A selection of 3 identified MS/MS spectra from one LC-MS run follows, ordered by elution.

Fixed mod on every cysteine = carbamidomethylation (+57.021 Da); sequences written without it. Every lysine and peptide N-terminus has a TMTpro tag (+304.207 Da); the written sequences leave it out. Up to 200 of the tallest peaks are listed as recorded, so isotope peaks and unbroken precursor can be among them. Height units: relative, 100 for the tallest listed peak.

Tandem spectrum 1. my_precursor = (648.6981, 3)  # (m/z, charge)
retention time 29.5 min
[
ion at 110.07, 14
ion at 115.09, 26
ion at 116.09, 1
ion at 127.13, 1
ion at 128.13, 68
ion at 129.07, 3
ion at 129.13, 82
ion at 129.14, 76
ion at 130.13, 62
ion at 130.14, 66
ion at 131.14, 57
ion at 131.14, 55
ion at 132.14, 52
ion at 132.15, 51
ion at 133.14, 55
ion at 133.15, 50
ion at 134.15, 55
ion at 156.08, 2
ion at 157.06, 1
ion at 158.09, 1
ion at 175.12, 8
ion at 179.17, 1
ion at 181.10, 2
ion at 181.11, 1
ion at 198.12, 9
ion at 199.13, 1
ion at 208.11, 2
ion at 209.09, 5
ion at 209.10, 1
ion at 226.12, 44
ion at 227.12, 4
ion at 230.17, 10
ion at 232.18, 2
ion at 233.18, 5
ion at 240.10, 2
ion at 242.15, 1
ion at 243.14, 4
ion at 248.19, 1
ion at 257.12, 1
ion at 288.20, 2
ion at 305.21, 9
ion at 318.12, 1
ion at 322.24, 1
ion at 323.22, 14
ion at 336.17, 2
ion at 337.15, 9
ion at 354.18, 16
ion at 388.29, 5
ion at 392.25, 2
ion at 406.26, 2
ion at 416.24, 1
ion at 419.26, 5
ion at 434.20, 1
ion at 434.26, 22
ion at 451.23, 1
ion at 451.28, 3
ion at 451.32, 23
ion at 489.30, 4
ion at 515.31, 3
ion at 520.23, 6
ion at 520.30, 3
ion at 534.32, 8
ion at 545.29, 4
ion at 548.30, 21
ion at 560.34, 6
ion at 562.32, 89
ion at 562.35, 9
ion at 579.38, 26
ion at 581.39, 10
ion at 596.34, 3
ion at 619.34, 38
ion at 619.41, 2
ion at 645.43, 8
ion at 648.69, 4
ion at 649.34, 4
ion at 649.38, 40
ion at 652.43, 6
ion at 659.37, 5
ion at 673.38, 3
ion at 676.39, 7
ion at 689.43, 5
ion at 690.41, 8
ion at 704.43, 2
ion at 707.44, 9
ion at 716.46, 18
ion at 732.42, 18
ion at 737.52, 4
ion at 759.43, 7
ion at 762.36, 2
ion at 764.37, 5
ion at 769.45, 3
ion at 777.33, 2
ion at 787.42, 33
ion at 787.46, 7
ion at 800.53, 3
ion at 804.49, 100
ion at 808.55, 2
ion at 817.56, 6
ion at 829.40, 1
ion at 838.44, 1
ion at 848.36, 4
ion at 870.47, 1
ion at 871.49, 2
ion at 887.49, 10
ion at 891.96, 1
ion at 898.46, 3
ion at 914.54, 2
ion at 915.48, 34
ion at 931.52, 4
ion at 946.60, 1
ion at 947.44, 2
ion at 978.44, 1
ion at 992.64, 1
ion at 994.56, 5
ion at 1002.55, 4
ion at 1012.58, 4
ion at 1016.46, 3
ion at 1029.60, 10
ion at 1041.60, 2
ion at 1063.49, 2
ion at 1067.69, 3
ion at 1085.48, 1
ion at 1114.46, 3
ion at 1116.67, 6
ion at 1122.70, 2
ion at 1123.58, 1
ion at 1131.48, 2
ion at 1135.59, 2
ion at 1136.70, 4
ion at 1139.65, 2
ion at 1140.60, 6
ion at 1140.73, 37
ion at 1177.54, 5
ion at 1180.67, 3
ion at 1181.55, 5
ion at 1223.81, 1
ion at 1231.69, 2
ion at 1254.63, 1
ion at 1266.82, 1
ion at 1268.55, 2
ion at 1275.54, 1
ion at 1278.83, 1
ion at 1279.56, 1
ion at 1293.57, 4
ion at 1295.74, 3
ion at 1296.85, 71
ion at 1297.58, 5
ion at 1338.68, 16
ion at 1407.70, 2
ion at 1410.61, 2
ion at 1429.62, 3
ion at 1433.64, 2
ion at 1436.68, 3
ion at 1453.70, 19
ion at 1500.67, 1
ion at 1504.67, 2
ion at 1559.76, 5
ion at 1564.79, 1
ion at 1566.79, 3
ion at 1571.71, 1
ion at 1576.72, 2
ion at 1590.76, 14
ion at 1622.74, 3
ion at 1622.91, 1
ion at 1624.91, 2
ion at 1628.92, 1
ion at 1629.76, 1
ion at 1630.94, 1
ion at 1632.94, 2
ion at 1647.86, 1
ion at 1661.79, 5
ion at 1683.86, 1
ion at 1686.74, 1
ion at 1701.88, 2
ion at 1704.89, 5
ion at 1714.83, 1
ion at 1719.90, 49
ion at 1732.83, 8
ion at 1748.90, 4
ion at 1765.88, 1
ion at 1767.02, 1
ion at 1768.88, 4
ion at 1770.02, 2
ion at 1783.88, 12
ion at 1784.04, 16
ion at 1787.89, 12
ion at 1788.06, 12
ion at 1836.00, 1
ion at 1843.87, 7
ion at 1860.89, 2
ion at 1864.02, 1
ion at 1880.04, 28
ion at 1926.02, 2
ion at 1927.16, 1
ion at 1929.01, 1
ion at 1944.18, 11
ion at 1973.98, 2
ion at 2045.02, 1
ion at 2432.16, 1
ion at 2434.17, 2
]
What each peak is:
y1 +K 451.32
y2 +Q 579.38
y3 +Q 707.44
y4 +P 804.49
y6 +PQ 1029.60
y6++ 515.31
b1 +E 434.26
b2 +Q 562.32
b3 +P 659.37
b4 +Q 787.42
b5 +Q 915.48
b7 +PQ 1140.60
y2-NH3 562.35
y3-H2O 689.43
y3-NH3 690.41
y4-NH3 787.46
y6-NH3 1012.58
b2-NH3 545.29
b5-NH3 898.46
b7-NH3 1123.58
a1 406.26
a2 534.32
a4 759.43
a5 887.49
internal QPQ 354.18
internal PQQP 451.23
intact tag 305.21
reporter 127.13
reporter 128.13
reporter 129.13
reporter 129.14
reporter 130.13
reporter 130.14
reporter 131.14
reporter 131.14
reporter 132.14
reporter 132.15
reporter 133.14
reporter 133.15
reporter 134.15
Suggested sequence: EQPQQPQPQQK
Confidence: 99%
Chemical formula: C72[13C]14H140N20[15N]4O26 | Backbone bonds with an ion: 9 of 10 | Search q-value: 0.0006 | Source protein: RCG50655 (Tfcp2, A6KCK2)

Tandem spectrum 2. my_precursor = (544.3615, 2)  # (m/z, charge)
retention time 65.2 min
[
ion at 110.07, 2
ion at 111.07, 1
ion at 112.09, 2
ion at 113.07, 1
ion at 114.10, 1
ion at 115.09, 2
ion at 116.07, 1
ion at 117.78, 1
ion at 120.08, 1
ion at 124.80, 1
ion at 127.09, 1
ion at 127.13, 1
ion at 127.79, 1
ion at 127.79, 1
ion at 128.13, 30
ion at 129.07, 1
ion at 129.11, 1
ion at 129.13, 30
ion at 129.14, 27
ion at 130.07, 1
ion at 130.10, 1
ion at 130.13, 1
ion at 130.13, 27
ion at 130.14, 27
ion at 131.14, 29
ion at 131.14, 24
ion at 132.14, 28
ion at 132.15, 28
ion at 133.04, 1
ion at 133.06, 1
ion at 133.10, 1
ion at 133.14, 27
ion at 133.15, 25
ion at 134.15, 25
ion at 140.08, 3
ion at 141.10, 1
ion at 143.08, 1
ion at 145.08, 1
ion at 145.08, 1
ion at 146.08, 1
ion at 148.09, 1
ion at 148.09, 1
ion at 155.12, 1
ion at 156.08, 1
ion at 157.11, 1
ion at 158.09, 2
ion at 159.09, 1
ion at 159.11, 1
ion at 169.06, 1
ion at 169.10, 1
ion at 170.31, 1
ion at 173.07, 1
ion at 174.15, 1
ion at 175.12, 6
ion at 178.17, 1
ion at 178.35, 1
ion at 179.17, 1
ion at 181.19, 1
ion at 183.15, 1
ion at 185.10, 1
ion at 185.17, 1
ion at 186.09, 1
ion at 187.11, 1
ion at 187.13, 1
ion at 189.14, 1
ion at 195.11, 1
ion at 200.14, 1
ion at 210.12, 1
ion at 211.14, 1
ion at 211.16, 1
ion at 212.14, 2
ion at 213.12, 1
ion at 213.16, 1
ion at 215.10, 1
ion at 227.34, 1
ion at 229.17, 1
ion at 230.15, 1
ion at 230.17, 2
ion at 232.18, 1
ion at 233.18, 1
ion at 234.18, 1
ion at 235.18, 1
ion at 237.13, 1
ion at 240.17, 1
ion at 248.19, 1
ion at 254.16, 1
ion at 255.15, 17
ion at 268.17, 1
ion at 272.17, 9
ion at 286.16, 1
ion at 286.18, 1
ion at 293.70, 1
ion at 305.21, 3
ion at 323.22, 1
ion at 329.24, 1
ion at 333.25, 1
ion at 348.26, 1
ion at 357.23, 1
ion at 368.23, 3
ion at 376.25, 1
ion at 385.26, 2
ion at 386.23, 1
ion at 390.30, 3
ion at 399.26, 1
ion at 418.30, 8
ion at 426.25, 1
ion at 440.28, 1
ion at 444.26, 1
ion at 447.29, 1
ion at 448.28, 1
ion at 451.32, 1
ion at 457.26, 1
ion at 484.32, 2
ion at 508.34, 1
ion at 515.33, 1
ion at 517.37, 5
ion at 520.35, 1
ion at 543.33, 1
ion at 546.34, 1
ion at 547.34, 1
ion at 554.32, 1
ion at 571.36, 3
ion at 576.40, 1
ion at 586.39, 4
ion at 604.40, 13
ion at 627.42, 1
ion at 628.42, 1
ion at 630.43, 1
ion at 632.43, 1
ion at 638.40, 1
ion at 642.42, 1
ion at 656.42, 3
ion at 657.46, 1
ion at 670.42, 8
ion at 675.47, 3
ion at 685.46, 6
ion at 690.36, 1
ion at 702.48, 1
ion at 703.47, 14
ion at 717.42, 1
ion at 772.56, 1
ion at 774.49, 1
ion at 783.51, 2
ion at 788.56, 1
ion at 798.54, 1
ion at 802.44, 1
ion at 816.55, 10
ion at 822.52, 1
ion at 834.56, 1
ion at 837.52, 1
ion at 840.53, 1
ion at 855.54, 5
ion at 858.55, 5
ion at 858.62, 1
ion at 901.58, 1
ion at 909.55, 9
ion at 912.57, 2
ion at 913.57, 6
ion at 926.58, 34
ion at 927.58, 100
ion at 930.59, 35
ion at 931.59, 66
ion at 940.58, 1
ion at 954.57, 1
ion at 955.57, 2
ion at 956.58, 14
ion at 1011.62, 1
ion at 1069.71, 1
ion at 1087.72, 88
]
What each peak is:
y1 +R 175.12
y2 +P 272.17
y3 +L 385.26
y4 +V 484.32
y5 +S 571.36
y6 +V 670.42
b1 +I 418.30
b2 +V 517.37
b3 +S 604.40
b4 +V 703.47
b5 +L 816.55
y1-H2O 157.11
y1-NH3 158.09
y2-H2O 254.16
y2-NH3 255.15
y3-NH3 368.23
y5-NH3 554.32
b3-H2O 586.39
b4-H2O 685.46
b5-H2O 798.54
a1 390.30
a3 576.40
a4 675.47
a5 788.56
precursor 1087.72
internal VSV-H2O 268.17
internal VSV 286.18
internal VSVL 399.26
immonium R-NH3 112.09
immonium R 129.11
intact tag 305.21
reporter 127.13
reporter 128.13
reporter 129.13
reporter 129.14
reporter 130.13
reporter 130.14
reporter 131.14
reporter 131.14
reporter 132.14
reporter 132.15
reporter 133.14
reporter 133.15
reporter 134.15
Suggested sequence: IVSVLPR
Confidence: 99%
Chemical formula: C44[13C]7H91N11[15N]2O12 | Backbone bonds with an ion: 6 of 6 | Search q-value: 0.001 | Source protein: Coiled-coil domain-containing protein 93 (Ccdc93, Q5BJT7)

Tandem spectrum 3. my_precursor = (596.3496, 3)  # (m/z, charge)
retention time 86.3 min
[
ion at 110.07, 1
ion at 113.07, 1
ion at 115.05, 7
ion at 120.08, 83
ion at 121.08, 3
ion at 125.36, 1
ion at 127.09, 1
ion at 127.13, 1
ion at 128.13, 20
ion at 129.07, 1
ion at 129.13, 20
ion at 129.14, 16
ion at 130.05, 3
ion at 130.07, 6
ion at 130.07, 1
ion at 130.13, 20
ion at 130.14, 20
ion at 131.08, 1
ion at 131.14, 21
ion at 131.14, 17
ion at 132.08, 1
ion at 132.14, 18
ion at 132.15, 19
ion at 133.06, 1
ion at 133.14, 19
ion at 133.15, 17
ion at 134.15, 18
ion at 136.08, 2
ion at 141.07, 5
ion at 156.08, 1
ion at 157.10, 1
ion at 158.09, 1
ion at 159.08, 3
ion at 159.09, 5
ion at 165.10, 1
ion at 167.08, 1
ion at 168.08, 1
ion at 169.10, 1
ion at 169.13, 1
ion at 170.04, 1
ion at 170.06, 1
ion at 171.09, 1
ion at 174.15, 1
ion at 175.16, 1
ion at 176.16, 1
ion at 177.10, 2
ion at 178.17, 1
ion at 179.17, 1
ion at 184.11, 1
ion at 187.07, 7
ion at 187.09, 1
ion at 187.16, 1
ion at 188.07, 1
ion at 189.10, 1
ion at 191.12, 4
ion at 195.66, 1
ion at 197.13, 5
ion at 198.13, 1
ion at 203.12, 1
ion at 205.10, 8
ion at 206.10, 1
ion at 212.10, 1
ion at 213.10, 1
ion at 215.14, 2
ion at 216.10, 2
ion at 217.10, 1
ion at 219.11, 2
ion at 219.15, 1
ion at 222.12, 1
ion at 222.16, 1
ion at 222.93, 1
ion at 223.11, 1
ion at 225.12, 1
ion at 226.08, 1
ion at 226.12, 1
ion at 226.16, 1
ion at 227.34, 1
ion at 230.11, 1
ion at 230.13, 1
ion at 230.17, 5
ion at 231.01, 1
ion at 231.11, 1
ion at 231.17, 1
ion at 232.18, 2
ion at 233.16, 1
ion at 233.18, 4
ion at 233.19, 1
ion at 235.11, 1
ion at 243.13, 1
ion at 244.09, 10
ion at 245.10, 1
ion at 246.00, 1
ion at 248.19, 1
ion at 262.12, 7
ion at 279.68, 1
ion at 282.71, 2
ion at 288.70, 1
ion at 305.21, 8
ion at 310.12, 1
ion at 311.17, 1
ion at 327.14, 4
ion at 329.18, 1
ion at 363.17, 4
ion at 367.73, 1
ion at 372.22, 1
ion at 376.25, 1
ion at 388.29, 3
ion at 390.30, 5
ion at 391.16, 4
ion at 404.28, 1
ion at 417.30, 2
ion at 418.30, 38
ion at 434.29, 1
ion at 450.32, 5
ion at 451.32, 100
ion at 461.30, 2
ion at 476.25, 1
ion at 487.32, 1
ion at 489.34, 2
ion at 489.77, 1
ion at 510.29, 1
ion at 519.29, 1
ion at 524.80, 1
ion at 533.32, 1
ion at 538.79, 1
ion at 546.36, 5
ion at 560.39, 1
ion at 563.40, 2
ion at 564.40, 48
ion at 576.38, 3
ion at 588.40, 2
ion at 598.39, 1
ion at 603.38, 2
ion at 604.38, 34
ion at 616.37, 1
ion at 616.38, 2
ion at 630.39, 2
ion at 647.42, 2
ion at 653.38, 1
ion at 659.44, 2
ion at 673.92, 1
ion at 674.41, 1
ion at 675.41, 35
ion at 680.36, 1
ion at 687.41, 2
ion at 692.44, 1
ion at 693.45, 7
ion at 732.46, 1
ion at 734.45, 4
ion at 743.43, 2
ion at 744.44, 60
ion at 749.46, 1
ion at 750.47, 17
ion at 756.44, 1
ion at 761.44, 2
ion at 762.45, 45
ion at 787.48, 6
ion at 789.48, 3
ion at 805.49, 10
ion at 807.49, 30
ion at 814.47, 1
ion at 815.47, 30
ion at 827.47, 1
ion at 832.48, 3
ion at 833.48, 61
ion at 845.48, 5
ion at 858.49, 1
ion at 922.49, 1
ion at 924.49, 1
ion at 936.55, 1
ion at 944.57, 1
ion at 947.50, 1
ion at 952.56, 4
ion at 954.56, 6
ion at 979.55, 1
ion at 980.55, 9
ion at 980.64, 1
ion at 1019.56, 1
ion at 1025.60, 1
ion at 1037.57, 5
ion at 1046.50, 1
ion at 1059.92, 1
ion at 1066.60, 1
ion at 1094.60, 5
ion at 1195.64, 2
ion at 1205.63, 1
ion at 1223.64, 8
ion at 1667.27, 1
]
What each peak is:
y1 +K 451.32
y1++ 226.16
y2 +I 564.40
y2++ 282.71
y3 +E 693.45
y4 +G 750.47
y5 +G 807.49
y6 +F 954.56
y7 +A 1025.60
b1 +L 418.30
b2 +W 604.38
b3 +A 675.41
b4 +S 762.45
b5 +A 833.48
b6 +F 980.55
b7 +G 1037.57
b8 +G 1094.60
b9 +E 1223.64
y1-NH3 434.29
y4-H2O 732.46
y5-H2O 789.48
y6-H2O 936.55
b4-H2O 744.44
b5-H2O 815.47
b7-H2O 1019.56
b9-H2O 1205.63
a1 390.30
a2 576.38
a3 647.42
a4 734.45
a5 805.49
a6 952.56
a8 1066.60
a9 1195.64
internal GG 115.05
internal AS-CO 131.08
internal AS-H2O 141.07
internal AS 159.08
internal FG-CO 177.10
internal GE 187.07
internal AF-CO 191.12
internal FG 205.10
internal ASA-H2O 212.10
internal EI-CO 215.14
internal AF 219.11
internal EI-H2O 225.12
internal GGE-H2O 226.08
internal ASA 230.11
internal EI 243.13
internal GGE 244.09
internal FGG 262.12
internal SAFG 363.17
internal FGGE 391.16
immonium F 120.08
immonium W 159.09
intact tag 305.21
reporter 127.13
reporter 128.13
reporter 129.13
reporter 129.14
reporter 130.13
reporter 130.14
reporter 131.14
reporter 131.14
reporter 132.14
reporter 132.15
reporter 133.14
reporter 133.15
reporter 134.15
immonium F iso1 121.08
internal GE iso1 188.07
internal FG iso1 206.10
internal GGE iso1 245.10
Suggested sequence: LWASAFGGEIK
Confidence: 99%
Chemical formula: C72[13C]14H133N15[15N]4O21 | Backbone bonds with an ion: 10 of 10 | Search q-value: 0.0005 | Source protein: Voltage-dependent calcium channel subunit alpha-2/delta-3 (Cacna2d3, Q8CFG5)

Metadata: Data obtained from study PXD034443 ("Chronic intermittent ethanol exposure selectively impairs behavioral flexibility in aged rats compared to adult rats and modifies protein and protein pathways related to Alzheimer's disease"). The biological source of the sample is Rattus norvegicus. Sample details: material: hippocampus; time: aged (70 weeks old at start); tmt mix: ethanol gavage and water gavage rats; fraction: 19. The enzyme used for digestion was trypsin. Source instrument: Q Exactive HF.